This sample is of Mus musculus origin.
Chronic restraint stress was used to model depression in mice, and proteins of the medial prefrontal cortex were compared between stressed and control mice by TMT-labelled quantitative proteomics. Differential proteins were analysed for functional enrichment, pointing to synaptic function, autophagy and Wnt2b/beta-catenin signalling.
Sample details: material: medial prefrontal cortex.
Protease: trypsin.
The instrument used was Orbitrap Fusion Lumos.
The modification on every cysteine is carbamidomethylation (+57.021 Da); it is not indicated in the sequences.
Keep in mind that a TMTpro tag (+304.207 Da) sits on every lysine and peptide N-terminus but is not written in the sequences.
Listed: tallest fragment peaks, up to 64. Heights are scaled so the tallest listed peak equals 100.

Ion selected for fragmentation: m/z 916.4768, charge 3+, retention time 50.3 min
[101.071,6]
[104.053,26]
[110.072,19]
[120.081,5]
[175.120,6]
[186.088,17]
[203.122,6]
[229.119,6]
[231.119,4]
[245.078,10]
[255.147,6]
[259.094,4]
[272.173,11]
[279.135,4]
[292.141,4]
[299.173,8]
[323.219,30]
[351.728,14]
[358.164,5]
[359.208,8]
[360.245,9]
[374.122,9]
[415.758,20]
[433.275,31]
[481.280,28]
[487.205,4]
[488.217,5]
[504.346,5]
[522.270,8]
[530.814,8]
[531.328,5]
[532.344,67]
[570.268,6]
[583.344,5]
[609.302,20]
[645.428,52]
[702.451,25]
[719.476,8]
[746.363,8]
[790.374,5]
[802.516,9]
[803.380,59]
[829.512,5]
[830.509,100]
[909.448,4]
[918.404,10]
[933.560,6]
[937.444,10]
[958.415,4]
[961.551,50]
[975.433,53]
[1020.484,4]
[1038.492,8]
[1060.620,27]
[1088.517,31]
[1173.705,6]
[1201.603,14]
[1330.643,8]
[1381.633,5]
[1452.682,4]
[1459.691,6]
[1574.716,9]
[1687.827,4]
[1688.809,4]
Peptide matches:
#1 QVLGQMVIDEELLGDGHSYSPR | 99%
Mods: only the fixed ones; Molecular formula: C113[13C]7H192N30[15N]2O39S; Theoretical neutral mass: 2746.3921 Da; Matched intensity: 79%; Bond coverage: 21 of 21; Protein match: Proteasome subunit beta type-4 (Psmb4, P99026); Protein positions: 110-131; Organism: Mus musculus; Observed mass: 2746.409 Da; Stretches of unproven order: none
Fragment ions: {"101.071": "imm(Q)", "104.053": "imm(M)", "110.072": "imm(H)", "175.120": "y1", "186.088": "internal GQ", "203.122": "internal MV-CO", "229.119": "internal ID", "231.119": "internal MV", "245.078": "internal DE", "255.147": "y2-NH3", "259.094": "internal EE", "272.173": "y2", "299.173": "internal LGQ", "358.164": "internal IDE", "359.208": "y3", "374.122": "internal DEE", "433.275": "b1", "487.205": "internal IDEE", "488.217": "y9++", "504.346": "a2", "522.270": "y4", "532.344": "b2", "609.302": "y5", "645.428": "b3", "702.451": "b4", "746.363": "y6", "802.516": "a5", "803.380": "y7", "830.509": "b5", "918.404": "y8", "933.560": "a6", "958.415": "y9-NH3", "961.551": "b6", "975.433": "y9", "1060.620": "b7", "1088.517": "y10", "1173.705": "b8", "1201.603": "y11", "1330.643": "y12", "1459.691": "y13", "1574.716": "y14"}